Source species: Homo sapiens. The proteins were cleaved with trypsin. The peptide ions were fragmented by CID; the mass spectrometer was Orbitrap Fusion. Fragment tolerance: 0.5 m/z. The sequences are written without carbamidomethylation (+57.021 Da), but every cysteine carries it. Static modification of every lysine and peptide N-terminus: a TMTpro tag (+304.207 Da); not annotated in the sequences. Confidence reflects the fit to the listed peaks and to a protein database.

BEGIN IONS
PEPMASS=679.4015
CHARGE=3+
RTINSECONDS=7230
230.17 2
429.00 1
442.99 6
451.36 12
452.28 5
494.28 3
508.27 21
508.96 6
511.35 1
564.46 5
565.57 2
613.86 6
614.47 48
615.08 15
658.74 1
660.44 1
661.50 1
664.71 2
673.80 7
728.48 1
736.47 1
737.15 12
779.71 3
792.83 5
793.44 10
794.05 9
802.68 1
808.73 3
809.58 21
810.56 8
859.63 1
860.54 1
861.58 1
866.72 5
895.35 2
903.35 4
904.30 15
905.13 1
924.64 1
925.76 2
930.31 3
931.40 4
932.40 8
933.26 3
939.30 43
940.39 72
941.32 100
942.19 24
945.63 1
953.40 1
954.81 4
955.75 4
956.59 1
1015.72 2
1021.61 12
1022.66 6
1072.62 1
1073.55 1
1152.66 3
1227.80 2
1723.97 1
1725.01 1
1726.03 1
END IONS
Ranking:
1. FKMPDMNIK, 99%
PTMs: only the fixed ones; Chemical formula: C74[13C]21H157N15[15N]6O22S2; Calculated mass: 2035.1780 Da; Precursor mass error: +2.3 ppm; Share of listed intensity explained: 31%; Bond coverage: 6 of 8; Source protein: Neuroblast differentiation-associated protein AHNAK (AHNAK, Q09666); Order not fixed by the main ion series: F1-K2, M6-N7
Annotated peaks:
b2++	442.99
y1	451.36
b3++	508.27
y2	564.46
y2 M+1	565.57
b5++	614.47
b7++	737.15
b8++ or y8++	793.44
y4	809.58
y4 M+1	810.56
b2-H2O	866.72
y5	924.64
y6	1021.61
y6 M+1	1022.66
y7	1152.66
b5	1227.80